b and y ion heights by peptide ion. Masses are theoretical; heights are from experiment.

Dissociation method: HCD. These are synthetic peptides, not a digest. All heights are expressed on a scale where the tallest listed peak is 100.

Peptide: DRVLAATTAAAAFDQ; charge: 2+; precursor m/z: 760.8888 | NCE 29
147.076 Th, 73 y1
262.103 Th, 100 y2
272.135 Th, 2 b2
371.204 Th, 2 b3
409.172 Th, 36 y3
414.732 Th, 5 b8²⁺
450.251 Th, 39 b9²⁺
480.209 Th, 15 y4
484.288 Th, 9 b4
485.769 Th, 77 b10²⁺
521.288 Th, 37 b11²⁺
551.246 Th, 9 y5
555.325 Th, 10 b5
556.807 Th, 7 b12²⁺
622.283 Th, 5 y6
626.362 Th, 15 b6
630.341 Th, 1 b13²⁺
687.854 Th, 1 b14²⁺
693.320 Th, 2 y7
727.410 Th, 10 b7
794.368 Th, 1 y8
828.457 Th, 9 b8
895.416 Th, 1 y9
899.495 Th, 25 b9
970.532 Th, 35 b10
1041.569 Th, 45 b11
1112.606 Th, 63 b12
1259.674 Th, 34 b13
1374.701 Th, 25 b14

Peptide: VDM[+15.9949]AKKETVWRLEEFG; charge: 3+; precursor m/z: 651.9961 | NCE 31
215.103 Th, 8 b2
223.108 Th, 38 y2
362.138 Th, 6 b3
460.231 Th, 4 b8²⁺
509.766 Th, 5 b9²⁺
680.856 Th, 6 b11²⁺
761.407 Th, 6 y12²⁺
796.925 Th, 6 y13²⁺
801.919 Th, 16 b13²⁺
866.440 Th, 100 b14²⁺
919.455 Th, 17 b8
927.956 Th, 18 y15²⁺
936.457 Th, 24 y7
1035.526 Th, 6 y8

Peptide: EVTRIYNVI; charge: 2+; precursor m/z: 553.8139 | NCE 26
132.102 Th, 36 y1
229.118 Th, 5 b2
231.170 Th, 20 y2
345.213 Th, 2 y3
438.732 Th, 18 b7²⁺
486.267 Th, 3 b4
488.267 Th, 23 b8²⁺
508.277 Th, 2 y4
599.351 Th, 7 b5
762.414 Th, 16 b6
777.462 Th, 2 y6
876.457 Th, 100 b7
878.509 Th, 17 y7
975.526 Th, 56 b8

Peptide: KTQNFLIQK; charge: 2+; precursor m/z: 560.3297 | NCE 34
147.113 Th, 71 y1
230.150 Th, 13 b2
275.171 Th, 69 y2
310.164 Th, 9 b5²⁺
358.208 Th, 8 b3
366.706 Th, 7 b6²⁺
388.255 Th, 51 y3
423.248 Th, 2 b7²⁺
472.251 Th, 20 b4
496.282 Th, 2 y8²⁺
501.340 Th, 27 y4
619.320 Th, 63 b5
648.408 Th, 22 y5
732.404 Th, 100 b6
762.451 Th, 30 y6
845.488 Th, 72 b7
890.509 Th, 36 y7
973.547 Th, 22 b8
991.557 Th, 74 y8

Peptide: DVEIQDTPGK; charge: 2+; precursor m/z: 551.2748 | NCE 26
147.113 Th, 2 y1
204.134 Th, 4 y2
215.103 Th, 69 b2
301.187 Th, 49 y3
323.164 Th, 5 y6²⁺
344.145 Th, 62 b3
379.706 Th, 4 y7²⁺
402.235 Th, 16 y4
444.227 Th, 7 y8²⁺
457.229 Th, 10 b4
493.761 Th, 2 y9²⁺
517.262 Th, 28 y5
585.288 Th, 2 b5
645.320 Th, 61 y6
700.315 Th, 1 b6
758.404 Th, 62 y7
801.362 Th, 5 b7
887.447 Th, 100 y8
898.415 Th, 1 b8

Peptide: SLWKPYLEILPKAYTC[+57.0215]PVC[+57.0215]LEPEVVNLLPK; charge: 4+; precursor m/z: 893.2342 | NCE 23
147.113 Th, 2 y1
201.123 Th, 1 b2
244.166 Th, 26 y2
357.250 Th, 6 y3
387.203 Th, 2 b3
470.334 Th, 2 y4
504.808 Th, 79 y9²⁺
509.274 Th, 2 b8²⁺
515.298 Th, 3 b4
565.816 Th, 11 b9²⁺
569.329 Th, 6 y10²⁺
584.377 Th, 5 y5
622.358 Th, 9 b10²⁺
655.350 Th, 2 b16³⁺
683.445 Th, 7 y6
687.701 Th, 3 b17³⁺
705.887 Th, 9 y12²⁺
720.724 Th, 14 b18³⁺
744.059 Th, 19 y19³⁺
774.067 Th, 11 b19³⁺
775.414 Th, 2 b6
803.947 Th, 3 y14²⁺
811.762 Th, 8 b20³⁺
851.982 Th, 3 b14²⁺
854.776 Th, 7 b21³⁺
887.127 Th, 3 b22³⁺
888.498 Th, 5 b7
902.506 Th, 5 b15²⁺
911.556 Th, 3 y8
982.521 Th, 44 b16²⁺
1008.609 Th, 100 y9
1071.896 Th, 5 b27³⁺
1080.582 Th, 31 b18²⁺
1115.584 Th, 8 y19²⁺
1130.625 Th, 6 b9
1137.651 Th, 15 y10
1160.597 Th, 10 b19²⁺
1217.139 Th, 4 b20²⁺
1243.708 Th, 10 b10
1250.735 Th, 8 y11
1281.660 Th, 17 b21²⁺
1410.766 Th, 8 y12